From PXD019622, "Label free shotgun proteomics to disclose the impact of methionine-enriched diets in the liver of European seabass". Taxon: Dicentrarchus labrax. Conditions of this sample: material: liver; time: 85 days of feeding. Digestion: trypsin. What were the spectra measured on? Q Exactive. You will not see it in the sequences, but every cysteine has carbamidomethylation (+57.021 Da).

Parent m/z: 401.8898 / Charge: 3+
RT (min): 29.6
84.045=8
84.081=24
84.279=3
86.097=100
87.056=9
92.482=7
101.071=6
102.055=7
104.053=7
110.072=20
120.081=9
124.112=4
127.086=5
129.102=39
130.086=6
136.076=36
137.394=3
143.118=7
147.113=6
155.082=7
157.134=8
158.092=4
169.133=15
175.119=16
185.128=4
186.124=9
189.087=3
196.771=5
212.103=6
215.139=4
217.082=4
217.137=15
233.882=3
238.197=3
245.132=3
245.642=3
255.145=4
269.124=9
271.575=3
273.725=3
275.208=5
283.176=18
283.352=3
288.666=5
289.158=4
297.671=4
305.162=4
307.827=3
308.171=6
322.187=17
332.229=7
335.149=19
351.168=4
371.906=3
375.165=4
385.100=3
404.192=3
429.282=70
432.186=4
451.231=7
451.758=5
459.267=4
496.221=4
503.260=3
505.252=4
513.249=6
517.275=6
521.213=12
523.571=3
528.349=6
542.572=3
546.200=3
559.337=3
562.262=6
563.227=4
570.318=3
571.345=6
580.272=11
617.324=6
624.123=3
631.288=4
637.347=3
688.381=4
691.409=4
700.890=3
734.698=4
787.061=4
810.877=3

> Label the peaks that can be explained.
84.081 imm. K-NH3
86.097 imm. L/I
87.056 imm. N
104.053 imm. M
129.102 y1-H2O
130.086 y1-NH3
136.076 imm. Y
147.113 y1
217.137 a2
245.132 b2
269.124 internal GPN
275.208 y2
283.176 internal PGK
332.229 y3
375.165 internal PNY
429.282 y4
432.186 internal GPNY
451.758 y8(2+)
496.221 b5-NH3
513.249 b5
528.349 y5
691.409 y6

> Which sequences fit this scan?
IMGPNYVPGKK, near certain, 99%